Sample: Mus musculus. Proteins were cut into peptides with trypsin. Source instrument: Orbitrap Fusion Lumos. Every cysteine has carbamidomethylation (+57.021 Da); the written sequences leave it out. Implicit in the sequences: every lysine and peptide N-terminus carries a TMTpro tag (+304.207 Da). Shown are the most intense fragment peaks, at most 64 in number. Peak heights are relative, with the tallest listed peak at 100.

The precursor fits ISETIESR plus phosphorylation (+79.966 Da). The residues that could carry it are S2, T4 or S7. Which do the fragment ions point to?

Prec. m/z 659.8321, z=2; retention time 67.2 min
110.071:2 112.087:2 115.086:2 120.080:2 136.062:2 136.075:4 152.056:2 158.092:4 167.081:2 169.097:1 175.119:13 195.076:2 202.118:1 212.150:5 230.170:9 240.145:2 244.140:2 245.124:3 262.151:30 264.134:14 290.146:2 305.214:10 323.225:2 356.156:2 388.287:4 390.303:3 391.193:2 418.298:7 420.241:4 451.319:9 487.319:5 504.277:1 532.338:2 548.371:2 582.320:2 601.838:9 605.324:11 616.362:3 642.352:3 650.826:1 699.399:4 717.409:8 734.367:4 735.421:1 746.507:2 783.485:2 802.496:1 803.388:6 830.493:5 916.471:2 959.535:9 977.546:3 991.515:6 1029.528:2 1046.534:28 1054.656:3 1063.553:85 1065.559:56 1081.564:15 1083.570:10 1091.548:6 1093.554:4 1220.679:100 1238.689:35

The modified site is S2, giving IS[Phospho]ETIESR. The modification must be on S2, not on T4, to fit y5 at 605.324 and y6 at 734.367. Compatible with y2 at 262.151, y5 at 605.324 and y6 at 734.367: S2. Not compatible: S7.

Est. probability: 99%
Annotated peaks: y1 at 175.119, y2 at 262.151, y3 at 391.193, y4 at 504.277, y5 at 605.324, y6 at 734.367, b1 at 418.298, y1-NH3 at 158.092, y2-H2O at 244.140, y2-NH3 at 245.124, y7-H3PO4 at 803.388, b2-H3PO4 at 487.319, b3-H3PO4 at 616.362, b4-H3PO4 at 717.409, b5-H3PO4 at 830.493, b6-H3PO4 at 959.535, a1 at 390.303, precursor-H2O²⁺ at 650.826, imm(R-NH3) at 112.087, cleaved tag at 305.214